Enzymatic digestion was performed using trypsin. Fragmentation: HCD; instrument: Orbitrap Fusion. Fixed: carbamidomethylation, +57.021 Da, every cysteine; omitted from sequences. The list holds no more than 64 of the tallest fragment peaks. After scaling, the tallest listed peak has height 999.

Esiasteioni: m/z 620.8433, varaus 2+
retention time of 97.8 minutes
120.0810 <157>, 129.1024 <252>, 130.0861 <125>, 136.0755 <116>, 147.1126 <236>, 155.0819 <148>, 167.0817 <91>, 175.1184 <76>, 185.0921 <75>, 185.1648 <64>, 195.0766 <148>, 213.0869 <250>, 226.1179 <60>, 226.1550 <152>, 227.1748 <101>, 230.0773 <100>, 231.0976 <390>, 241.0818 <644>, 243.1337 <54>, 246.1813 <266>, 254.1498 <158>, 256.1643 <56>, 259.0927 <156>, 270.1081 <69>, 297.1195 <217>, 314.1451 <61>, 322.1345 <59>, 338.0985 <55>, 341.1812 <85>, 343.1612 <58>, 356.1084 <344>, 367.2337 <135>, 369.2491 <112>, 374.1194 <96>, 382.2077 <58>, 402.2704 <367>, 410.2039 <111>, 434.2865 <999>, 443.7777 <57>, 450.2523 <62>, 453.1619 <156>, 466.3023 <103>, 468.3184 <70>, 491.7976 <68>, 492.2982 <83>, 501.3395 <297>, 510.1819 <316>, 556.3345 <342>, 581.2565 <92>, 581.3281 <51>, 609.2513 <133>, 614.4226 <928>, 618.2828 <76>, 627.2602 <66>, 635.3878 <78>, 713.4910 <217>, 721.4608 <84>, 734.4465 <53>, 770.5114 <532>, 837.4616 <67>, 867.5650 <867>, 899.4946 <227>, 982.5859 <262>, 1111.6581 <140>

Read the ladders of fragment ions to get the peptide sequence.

A precursor at m/z 620.8433 with charge 2+ means a neutral mass of 1239.672 Da.

y series read C-terminus first; origin at water plus a proton (19.018):
y1 147.1126: +128.0948 = K
y2 246.1813: +99.0687 = V
y 402.2704: +156.0891 = a gap consistent with R, or G + V
y 501.3395: +99.0691 = V
y 614.4226: +113.0831 = L/I
y 713.4910: +99.0684 = V
y 770.5114: +57.0204 = G
y 867.5650: +97.0536 = P
y 982.5859: +115.0209 = D
What is left from the last y ion to MH+: 258.09 = a mass that would fit E + E

b ions read from the N-terminal end; the starting point is a proton (1.007):
b2 259.0927: +258.0854 = a mass that would fit E + E
b3 374.1194: +115.0267 = D
b 627.2602: +253.1408 = a gap consistent with P + R

Sequence with mass gaps: {258.0854}DPGVLV{156.0891}VK. L = Leu or Ile.

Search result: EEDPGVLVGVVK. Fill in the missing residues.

258.0854: EE, 258.085 by calculation
156.0891: GV, 156.090 by calculation
Total: 1239.671 Da calculated, 1239.672 Da from the precursor.

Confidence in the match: very high, 99%
Fragment ions: {"129.1024": "y1-H2O", "130.0861": "y1-NH3", "147.1126": "y1", "155.0819": "internal PG", "185.0921": "internal DP-CO", "213.0869": "internal DP", "231.0976": "a2", "241.0818": "b2-H2O", "246.1813": "y2", "254.1498": "internal PGV", "256.1643": "internal VGV", "259.0927": "b2", "270.1081": "internal DPG", "356.1084": "b3-H2O", "367.2337": "internal PGVL", "369.2491": "internal GVLV", "374.1194": "b3", "402.2704": "y4", "434.2865": "y9 2+", "453.1619": "b4-H2O", "466.3023": "internal PGVLV", "491.7976": "y10 2+", "492.2982": "y10 2+ isotope", "501.3395": "y5", "510.1819": "b5-H2O", "609.2513": "b6-H2O", "614.4226": "y6", "627.2602": "b6", "713.4910": "y7", "770.5114": "y8", "867.5650": "y9", "982.5859": "y10"}